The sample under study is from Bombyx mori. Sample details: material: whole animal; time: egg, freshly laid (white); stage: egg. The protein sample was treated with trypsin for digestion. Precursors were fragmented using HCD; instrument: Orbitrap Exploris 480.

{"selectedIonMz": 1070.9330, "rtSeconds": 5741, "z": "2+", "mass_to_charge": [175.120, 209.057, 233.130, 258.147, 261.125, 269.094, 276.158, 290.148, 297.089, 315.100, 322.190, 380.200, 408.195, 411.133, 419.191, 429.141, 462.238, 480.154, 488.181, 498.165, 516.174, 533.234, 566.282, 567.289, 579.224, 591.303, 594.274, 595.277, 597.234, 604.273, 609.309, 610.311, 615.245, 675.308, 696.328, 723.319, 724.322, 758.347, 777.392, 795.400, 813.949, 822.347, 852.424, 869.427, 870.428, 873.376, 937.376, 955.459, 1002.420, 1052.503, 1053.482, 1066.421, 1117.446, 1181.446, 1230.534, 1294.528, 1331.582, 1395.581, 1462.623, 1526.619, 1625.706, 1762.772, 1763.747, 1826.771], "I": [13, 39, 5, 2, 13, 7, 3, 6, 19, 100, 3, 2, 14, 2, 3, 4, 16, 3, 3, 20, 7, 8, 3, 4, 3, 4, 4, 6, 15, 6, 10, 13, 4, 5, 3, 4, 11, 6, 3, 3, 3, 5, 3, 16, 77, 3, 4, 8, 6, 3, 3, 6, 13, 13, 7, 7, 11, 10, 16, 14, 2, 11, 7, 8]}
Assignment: EYNSVMTLDEDM(+15.99)AANEDR with a sodium ion in place of a proton (+21.982 Da); the site is not settled - high, 90%
Precursor neutral mass: 2139.851 Da
Interpreted peaks: 175.12 y1, 290.15 y2, 297.09 b2-H2O, 315.10 b2, 411.13 b3-H2O, 419.19 y3, 429.14 b3, 488.18 a4, 498.17 b4-H2O, 516.17 b4, 533.23 y4, 597.23 b5-H2O, 604.27 y5, 615.25 b5, 675.31 y6, 758.35 y7-CH4SO, 822.35 y7, 873.38 y8-CH4SO, 937.38 y8, 1002.42 y9-CH4SO, 1066.42 y9, 1117.45 y10-CH4SO, 1181.45 y10, 1230.53 y11-CH4SO, 1294.53 y11, 1331.58 y12-CH4SO, 1395.58 y12, 1462.62 y13-CH4SO, 1526.62 y13, 1625.71 y14, 1762.77 y16-CH4SO, 1826.77 y16